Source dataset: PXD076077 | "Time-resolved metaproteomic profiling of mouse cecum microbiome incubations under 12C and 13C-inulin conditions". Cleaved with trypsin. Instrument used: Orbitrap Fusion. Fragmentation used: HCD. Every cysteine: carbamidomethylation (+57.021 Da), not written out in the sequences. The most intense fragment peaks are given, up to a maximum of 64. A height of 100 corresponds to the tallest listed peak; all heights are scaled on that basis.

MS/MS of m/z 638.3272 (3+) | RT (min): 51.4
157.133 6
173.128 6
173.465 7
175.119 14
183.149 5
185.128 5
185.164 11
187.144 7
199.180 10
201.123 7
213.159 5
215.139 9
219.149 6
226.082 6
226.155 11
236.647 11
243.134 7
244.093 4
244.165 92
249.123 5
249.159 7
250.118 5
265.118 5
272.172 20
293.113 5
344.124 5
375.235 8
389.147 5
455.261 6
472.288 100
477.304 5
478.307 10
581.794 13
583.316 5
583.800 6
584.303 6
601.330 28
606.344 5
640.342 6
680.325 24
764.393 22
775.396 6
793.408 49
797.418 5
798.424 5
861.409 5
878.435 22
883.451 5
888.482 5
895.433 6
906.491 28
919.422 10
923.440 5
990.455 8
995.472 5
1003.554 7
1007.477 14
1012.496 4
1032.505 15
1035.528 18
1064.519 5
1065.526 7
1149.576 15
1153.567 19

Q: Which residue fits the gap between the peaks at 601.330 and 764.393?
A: Gap 163.063: tyrosine (Y), residue mass 163.063.

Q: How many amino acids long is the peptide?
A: It has 16 residues.

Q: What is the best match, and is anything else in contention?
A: KGYTTELLENYEPSLR (99%)

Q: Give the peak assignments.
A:
y4: 472.288
b7: 793.408
y5: 601.330
b8: 906.491
b6: 680.325
y7: 878.435
y6: 764.393
b9: 1035.528
b10: 1149.576
y8: 1007.477
y1: 175.119
y4²⁺: 236.647
EL-CO internal: 215.139
y8-NH3: 990.455
y3: 375.235
SL internal: 201.123
EL internal: 243.134
y4-NH3: 455.261
SL-CO internal: 173.128
y5-NH3: 584.303
b7-H2O: 775.396
EN-H2O internal: 226.082
YT internal: 265.118
b8-H2O: 888.482
y5-H2O: 583.316
YE internal: 293.113
y7-NH3: 861.409
EN internal: 244.093

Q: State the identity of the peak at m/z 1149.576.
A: Assignment for m/z 1149.576: b10, i.e. the first 10 residues (KGYTTELLEN), charge 1+.

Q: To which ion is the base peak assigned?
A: At m/z 472.288 the ion is y4, which denotes the last 4 residues (PSLR), charge 1+.

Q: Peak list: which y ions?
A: y1, y3, y4, y5, y6, y7 and y8.

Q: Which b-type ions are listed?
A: b6, b7, b8, b9 and b10.